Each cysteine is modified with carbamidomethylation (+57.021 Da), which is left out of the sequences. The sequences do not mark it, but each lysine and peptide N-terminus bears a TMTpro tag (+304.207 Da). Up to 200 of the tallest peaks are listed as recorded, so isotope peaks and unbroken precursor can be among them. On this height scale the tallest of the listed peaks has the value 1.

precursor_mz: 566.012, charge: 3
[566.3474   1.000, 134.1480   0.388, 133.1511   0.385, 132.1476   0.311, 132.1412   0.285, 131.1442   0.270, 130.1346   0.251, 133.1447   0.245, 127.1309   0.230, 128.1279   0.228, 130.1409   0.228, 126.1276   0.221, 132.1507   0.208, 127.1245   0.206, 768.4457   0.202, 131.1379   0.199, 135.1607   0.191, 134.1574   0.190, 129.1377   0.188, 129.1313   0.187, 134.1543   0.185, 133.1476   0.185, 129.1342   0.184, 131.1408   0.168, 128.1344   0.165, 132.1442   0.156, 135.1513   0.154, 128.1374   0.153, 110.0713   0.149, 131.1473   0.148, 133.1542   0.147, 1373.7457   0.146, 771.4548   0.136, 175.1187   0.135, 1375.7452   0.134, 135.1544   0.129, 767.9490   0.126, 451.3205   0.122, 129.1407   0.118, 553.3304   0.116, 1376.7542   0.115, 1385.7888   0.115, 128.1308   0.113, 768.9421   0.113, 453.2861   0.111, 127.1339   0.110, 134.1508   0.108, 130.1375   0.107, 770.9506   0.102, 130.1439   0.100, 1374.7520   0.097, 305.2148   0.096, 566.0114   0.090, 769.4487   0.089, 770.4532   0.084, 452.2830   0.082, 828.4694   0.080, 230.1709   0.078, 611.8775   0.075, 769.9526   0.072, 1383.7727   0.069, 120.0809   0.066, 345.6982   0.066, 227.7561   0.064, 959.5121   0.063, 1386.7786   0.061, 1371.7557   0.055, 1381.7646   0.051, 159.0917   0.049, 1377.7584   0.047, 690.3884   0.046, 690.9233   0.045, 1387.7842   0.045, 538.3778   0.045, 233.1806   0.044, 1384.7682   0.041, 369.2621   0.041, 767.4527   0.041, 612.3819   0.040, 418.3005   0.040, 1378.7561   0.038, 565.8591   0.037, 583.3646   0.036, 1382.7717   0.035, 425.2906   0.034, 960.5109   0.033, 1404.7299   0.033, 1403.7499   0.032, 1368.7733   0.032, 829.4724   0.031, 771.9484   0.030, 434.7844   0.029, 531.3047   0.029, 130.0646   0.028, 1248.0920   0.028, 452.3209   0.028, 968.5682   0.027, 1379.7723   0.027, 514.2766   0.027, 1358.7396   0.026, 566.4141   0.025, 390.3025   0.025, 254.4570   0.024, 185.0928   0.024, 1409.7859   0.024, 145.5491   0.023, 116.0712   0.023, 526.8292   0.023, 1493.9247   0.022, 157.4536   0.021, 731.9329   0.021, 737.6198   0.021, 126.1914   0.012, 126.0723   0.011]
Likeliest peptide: KMPSLGWLR 0.99
Share of listed intensity explained: 62% | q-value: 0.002 | Neutral mass: 1695.014 Da | Order not shown by the fragments: P3-S4, W7-L8
Fragment assignments: 134.1480 reporter; 133.1511 reporter; 132.1476 reporter; 132.1412 reporter; 131.1442 reporter; 130.1346 reporter; 133.1447 reporter; 127.1309 reporter; 128.1279 reporter; 130.1409 reporter; 126.1276 reporter; 132.1507 reporter; 127.1245 reporter; 131.1379 reporter; 135.1607 reporter; 134.1574 reporter; 129.1377 reporter; 129.1313 reporter; 134.1543 reporter; 133.1476 reporter; 129.1342 reporter; 131.1408 reporter; 128.1344 reporter; 132.1442 reporter; 135.1513 reporter; 128.1374 reporter; 131.1473 reporter; 133.1542 reporter; 175.1187 y1; 135.1544 reporter; 129.1407 reporter; 128.1308 reporter; 127.1339 reporter; 134.1508 reporter; 130.1375 reporter; 130.1439 reporter; 305.2148 tag ion; 566.0114 p³⁺; 828.4694 y7; 611.8775 b6²⁺; 959.5121 y8; 159.0917 immonium W; 369.2621 b1²⁺; 612.3819 b6²⁺ isotope; 583.3646 b5²⁺; 960.5109 y8 isotope; 829.4724 y7 isotope; 434.7844 b2²⁺; 531.3047 y4; 514.2766 y4-NH3; 526.8292 b4²⁺

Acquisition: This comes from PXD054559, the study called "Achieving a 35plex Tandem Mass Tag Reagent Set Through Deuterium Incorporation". Organism: Homo sapiens. The enzyme used for digestion was trypsin. Dissociation method: HCD.